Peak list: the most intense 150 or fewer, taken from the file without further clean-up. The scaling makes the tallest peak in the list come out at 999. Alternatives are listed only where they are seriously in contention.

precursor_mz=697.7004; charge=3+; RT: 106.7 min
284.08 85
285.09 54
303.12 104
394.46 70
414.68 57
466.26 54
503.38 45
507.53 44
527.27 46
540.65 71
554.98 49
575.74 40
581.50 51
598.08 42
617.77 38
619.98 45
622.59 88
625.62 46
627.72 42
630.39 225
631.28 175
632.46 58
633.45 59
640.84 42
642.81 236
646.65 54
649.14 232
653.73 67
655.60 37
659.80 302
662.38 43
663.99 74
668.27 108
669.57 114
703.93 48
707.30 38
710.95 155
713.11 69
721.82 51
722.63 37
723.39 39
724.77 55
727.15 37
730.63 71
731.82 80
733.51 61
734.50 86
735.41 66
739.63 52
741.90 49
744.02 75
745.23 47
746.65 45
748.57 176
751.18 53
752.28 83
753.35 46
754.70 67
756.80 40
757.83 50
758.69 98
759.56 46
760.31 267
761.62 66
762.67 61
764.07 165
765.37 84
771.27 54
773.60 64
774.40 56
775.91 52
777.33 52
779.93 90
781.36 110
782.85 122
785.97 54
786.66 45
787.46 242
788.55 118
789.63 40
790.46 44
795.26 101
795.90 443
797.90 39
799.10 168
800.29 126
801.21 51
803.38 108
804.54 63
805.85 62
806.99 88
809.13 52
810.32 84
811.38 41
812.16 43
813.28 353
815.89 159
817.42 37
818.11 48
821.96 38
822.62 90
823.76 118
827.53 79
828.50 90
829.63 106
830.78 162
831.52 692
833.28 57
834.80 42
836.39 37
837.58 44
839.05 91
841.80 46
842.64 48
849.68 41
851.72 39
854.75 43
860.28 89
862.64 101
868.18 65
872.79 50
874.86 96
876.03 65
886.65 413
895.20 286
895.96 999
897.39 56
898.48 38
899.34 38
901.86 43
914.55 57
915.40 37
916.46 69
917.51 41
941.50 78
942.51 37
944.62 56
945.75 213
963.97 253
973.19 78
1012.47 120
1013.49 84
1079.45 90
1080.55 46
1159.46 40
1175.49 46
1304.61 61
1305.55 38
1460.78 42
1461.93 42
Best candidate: DSVEAAVRLAYEGVKTVHF
Reliability: 0.99
Runners-up: n/a
PTMs: none
Theoretical neutral mass: 2090.0797 Da
Share of listed intensity explained: 33%
Backbone bonds with an ion: 14 of 18
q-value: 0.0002
Protein: Bifunctional purine biosynthetic protein ADE1 (ade1, P20772)
Protein's organism: Schizosaccharomyces pombe
Order taken from the database: V7-R8, G13-V14, K15-V17
Peak identities:
895.96: y16 2+
795.90: y14 2+
659.80: y18 3+
895.20: b17 2+
760.31: y13 2+
963.97: b18 2+
787.46: y7
642.81: b18 3+
630.39: y17 3+
830.78: y15 2+
1012.47: b10
788.55: y7 13C
303.12: y2
1079.45: y9
828.50: b8
284.08: b3-H2O
1013.49: b10 13C
810.32: b8-H2O
941.50: b9
916.46: y8
1304.61: b12
1080.55: y9 13C
1175.49: b11
1461.93: b14 13C
1460.78: b14
917.51: y8 13C
1305.55: b12 13C
942.51: b9 13C

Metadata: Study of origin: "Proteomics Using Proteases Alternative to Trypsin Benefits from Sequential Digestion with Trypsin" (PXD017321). The biological material was derived from Schizosaccharomyces pombe OY26. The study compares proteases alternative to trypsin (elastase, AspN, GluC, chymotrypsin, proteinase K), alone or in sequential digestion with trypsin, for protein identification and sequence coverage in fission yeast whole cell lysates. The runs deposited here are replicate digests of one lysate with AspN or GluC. Recorded for this sample: strain: oy26; material: whole cell lysate; extract: in-gel digest with AspN. Digest: Asp-N. The peptide ions were fragmented by CID; the mass spectrometer was LTQ Orbitrap Elite. Expect fragment mass errors of up to 0.5 m/z.